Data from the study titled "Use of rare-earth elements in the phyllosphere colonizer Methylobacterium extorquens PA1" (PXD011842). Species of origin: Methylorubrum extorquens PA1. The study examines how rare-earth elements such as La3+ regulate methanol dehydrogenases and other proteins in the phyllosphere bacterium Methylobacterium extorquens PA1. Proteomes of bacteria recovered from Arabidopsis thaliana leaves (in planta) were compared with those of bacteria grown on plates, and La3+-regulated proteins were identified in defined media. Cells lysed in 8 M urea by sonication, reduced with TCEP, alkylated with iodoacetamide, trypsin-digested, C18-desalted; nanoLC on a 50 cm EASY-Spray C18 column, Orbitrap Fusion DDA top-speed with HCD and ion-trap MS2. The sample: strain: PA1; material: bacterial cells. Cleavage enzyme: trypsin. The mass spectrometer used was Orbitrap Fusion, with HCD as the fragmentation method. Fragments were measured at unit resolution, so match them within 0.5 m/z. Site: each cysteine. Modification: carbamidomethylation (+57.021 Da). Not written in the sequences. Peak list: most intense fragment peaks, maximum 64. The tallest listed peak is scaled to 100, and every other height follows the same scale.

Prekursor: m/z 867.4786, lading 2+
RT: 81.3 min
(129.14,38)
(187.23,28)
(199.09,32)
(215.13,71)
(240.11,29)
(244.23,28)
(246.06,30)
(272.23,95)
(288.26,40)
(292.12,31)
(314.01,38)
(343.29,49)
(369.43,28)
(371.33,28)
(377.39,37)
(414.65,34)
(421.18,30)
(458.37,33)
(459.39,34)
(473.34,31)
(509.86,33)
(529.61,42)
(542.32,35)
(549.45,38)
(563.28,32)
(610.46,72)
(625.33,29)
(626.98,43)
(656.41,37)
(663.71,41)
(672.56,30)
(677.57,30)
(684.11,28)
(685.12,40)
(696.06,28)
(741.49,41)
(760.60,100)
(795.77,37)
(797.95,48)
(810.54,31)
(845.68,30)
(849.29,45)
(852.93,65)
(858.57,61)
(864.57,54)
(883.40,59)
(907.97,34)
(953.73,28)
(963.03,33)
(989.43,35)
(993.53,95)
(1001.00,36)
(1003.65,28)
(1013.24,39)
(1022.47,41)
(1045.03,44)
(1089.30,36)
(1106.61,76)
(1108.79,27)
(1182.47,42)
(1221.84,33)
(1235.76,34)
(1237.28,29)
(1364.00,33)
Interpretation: TIGVKEIETTIATMAR
Confidence in the match: very high
PTMs: none
Formula: C74H132N20O25S
Mass error: +1.9 ppm
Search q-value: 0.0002
Protein's organism: Methylorubrum extorquens
Interpreted peaks:
  187.23 a2
  215.13 b2
  244.23 a3
  246.06 y2
  272.23 b3
  343.29 a4
  371.33 b4
  549.45 y5
  741.49 b7
  760.60 y14^2
  858.57 prec-18^2
  864.57 y8
  993.53 y9
  1106.61 y10
  1235.76 y11